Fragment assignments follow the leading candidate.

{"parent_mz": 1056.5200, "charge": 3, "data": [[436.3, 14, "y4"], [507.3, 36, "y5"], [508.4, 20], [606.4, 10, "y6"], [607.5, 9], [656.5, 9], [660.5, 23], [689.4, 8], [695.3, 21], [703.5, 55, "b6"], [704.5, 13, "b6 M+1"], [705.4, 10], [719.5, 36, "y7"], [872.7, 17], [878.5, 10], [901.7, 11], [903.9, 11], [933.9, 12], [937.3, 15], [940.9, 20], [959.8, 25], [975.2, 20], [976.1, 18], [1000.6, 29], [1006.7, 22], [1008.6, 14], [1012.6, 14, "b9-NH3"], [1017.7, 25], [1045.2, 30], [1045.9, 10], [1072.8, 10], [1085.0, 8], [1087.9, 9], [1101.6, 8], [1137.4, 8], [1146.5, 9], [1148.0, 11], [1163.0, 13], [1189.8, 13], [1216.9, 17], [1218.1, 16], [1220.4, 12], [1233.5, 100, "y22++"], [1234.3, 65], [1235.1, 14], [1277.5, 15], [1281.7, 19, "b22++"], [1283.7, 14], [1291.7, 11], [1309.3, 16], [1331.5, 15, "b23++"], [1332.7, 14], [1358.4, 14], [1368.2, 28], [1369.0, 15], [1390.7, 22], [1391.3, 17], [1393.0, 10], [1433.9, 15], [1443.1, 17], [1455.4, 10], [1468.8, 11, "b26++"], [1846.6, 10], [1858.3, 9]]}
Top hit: [Carbamyl]-KITAFVPNDGC[Carbamidomethyl]LNFIEENDEVLVAGFGR
Probability: 25%
Other contenders: K[Carbamyl]ITAFVPNDGC[Carbamidomethyl]LNFIEENDEVLVAGFGR, 10%

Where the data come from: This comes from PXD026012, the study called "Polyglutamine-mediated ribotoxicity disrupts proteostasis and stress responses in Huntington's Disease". Species listed for the study: Homo sapiens and Mus musculus. Conditions of this sample: method: CID, ion trap MS/MS peak list (MaxQuant). Proteolysis: trypsin. Fragments were measured at unit resolution, so match them within 0.5 m/z.